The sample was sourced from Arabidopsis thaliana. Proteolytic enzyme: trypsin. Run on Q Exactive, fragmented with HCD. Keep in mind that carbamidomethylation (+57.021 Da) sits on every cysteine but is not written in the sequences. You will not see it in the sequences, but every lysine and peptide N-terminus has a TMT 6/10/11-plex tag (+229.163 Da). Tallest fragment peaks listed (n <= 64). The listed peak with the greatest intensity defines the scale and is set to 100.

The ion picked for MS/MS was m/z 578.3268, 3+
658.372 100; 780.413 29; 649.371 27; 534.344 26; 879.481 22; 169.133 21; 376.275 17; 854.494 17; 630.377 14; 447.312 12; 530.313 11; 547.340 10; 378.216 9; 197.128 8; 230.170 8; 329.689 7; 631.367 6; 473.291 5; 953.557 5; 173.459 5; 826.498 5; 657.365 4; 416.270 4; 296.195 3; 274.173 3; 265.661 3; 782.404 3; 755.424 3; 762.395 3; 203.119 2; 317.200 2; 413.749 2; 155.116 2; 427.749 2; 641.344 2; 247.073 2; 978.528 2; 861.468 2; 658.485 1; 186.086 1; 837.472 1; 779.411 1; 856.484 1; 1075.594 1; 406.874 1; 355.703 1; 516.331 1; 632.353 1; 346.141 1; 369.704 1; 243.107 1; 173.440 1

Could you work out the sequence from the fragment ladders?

Charge 3+ and m/z 578.3268 put the neutral mass of the precursor at 1731.959 Da.

The y-ion series, read from the C-terminus, with a start of 19.018 (water plus a proton):
y1 376.275: +357.257 = K(+229.16)
y2 447.312: +71.037 = A
y3 534.344: +87.032 = S
y4 649.371: +115.027 = D
y5 780.413: +131.042 = M
y6 879.481: +99.068 = V
y8 1075.594: +196.113 = possibly P + V
Last y ion to MH+: 657.37 = an open gap

The b series goes from the N-terminus, and its starting value is a proton (1.007):
b1 317.200: +316.193 = S with the terminal +229.16
b2 416.270: +99.070 = V
b3 473.291: +57.021 = G
b4 530.313: +57.022 = G
b5 658.372: +128.059 = Q
b6 755.424: +97.052 = P
b7 854.494: +99.070 = V
b8 953.557: +99.063 = V

matched_peptide = SVGGQPVVMDSAK; calculated_mass = 1731.960 Da.

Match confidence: confident
Peak labels: int. PV-28 169.133 | int. GQ 186.086 | int. PV 197.128 | cleaved tag 230.170 | int. GGQ 243.107 | int. MD 247.073 | int. PVV 296.195 | b1 317.200 | int. VMD 346.141 | y1 376.275 | b2 416.270 | y2 447.312 | b3 473.291 | y3-18 516.331 | b4 530.313 | y3 534.344 | a5 630.377 | b5-17 641.344 | y4 649.371 | b5 658.372 | b6 755.424 | y5-18 762.395 | y5 780.413 | a7 826.498 | b7-17 837.472 | b7 854.494 | y6-18 861.468 | y6 879.481 | b8 953.557 | y8 1075.594